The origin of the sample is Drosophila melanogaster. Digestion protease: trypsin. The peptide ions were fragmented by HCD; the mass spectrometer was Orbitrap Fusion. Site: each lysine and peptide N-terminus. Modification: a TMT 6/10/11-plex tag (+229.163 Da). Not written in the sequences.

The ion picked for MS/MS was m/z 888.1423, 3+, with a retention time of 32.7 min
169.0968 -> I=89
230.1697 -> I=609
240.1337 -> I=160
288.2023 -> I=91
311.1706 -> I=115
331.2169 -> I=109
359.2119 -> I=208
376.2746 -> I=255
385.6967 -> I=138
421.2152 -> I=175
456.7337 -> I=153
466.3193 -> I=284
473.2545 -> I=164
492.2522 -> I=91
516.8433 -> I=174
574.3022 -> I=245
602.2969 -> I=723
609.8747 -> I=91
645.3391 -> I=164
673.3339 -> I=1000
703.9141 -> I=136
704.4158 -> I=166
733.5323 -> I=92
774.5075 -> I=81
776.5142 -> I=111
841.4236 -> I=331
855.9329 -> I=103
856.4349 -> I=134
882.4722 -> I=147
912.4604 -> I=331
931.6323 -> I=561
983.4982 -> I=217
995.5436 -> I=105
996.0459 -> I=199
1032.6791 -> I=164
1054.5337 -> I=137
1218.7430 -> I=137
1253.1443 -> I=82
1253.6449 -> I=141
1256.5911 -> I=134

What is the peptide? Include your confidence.
  ENEAPAAAASDSTGETPTKK (0.99)

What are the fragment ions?
376.2746 (y1); 733.5323 (y2); 931.6323 (y4); 466.3193 (y4++); 1032.6791 (y5); 516.8433 (y5++); 1218.7430 (y7); 609.8747 (y7++); 703.9141 (y9++); 995.5436 (y16++); 359.2119 (b1); 473.2545 (b2); 602.2969 (b3); 673.3339 (b4); 841.4236 (b6); 912.4604 (b7); 983.4982 (b8); 1054.5337 (b9); 1256.5911 (b11); 331.2169 (a1); 574.3022 (a3); 645.3391 (a4); 882.4722 (parent-NH3+++); 169.0968 (AP internal); 240.1337 (APA internal); 311.1706 (APAA internal); 230.1697 (intact tag); 704.4158 (y9++ M+1); 996.0459 (y16++ M+1)

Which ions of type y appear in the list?
y1, y2, y4, y5, y7, y9 and y16.

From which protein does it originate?
LD31448p (Dmel\CG8149, Q9VHC8), residues 139 to 158.

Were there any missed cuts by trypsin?
1 found, after K19.